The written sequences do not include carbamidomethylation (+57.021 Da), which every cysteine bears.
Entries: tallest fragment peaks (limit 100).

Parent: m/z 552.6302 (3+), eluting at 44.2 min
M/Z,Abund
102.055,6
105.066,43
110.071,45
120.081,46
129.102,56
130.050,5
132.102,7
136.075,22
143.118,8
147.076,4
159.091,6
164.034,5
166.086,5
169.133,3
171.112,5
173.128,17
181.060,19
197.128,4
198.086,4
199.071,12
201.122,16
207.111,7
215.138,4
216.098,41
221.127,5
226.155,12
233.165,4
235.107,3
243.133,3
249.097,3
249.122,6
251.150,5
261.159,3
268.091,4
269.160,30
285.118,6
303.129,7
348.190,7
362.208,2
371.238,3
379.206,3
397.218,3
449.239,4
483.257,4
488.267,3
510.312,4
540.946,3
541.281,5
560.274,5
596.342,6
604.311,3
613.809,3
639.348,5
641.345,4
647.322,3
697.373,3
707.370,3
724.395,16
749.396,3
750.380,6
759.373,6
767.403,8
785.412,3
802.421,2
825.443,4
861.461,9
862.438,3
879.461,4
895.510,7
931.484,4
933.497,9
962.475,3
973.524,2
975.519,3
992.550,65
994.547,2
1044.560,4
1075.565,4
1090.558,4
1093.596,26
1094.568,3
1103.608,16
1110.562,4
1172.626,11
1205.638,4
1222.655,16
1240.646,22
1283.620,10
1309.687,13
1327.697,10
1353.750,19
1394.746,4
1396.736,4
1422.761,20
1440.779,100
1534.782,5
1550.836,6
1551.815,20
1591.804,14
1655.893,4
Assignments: y(1) at 132.102, y(2) at 269.160, y(3) at 397.218, y(5) at 639.348, y(6) at 767.403, y(8) at 992.550, y(9) at 1093.596, y(11) at 1353.750, y(12) at 1440.779, b(2) at 216.098, b(3) at 303.129, y(2)-H2O at 251.150, y(3)-H2O at 379.206, y(6)-H2O at 749.396, y(6)-NH3 at 750.380, y(8)-NH3 at 975.519, y(8)-NH3 2+ at 488.267, y(10)-H2O at 1222.655, y(12)-H2O at 1422.761, y(13)-H2O at 1550.836, y(13)-NH3 at 1551.815, b(2)-H2O at 198.086, b(2)-NH3 at 199.071, b(3)-H2O at 285.118, SL-CO internal at 173.128, SL internal at 201.122, EI-CO internal at 215.138, FT-CO internal at 221.127, PK internal at 226.155, LF-CO internal at 233.165, EI internal at 243.133, FT internal at 249.122, LF internal at 261.159, SLF internal at 348.190, LFT internal at 362.208, SLFT internal at 449.239, PKQE internal at 483.257, PKQEI internal at 596.342, PKQEIQ internal at 724.395, immonium E at 102.055, immonium H at 110.071, immonium F at 120.081
Sequences that fit:
1. SQSLFTPKQEIQHL, confident
Formula: C74H118N20O23 | Calculated monoisotopic mass: 1654.8679 Da | Precursor mass error: +0.5 ppm | Bonds covered: 9 of 13 | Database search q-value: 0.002 | Protein match: Dolichyl-diphosphooligosaccharide--protein glycosyltransferase subunit 2 (Rpn2, Q9DBG6) | Organism: Mus musculus | Residues whose order the peaks leave open: S1-Q2, L4-F5, P7-K8, E10-I11

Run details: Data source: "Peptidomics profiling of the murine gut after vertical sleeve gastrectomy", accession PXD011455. Sample species: Mus musculus. Experimental condition: extract: 80% acetonitrile supernatant, HLB solid phase extraction, reduced and alkylated peptides. Protease: none. For these measurements the instrument was Q Exactive.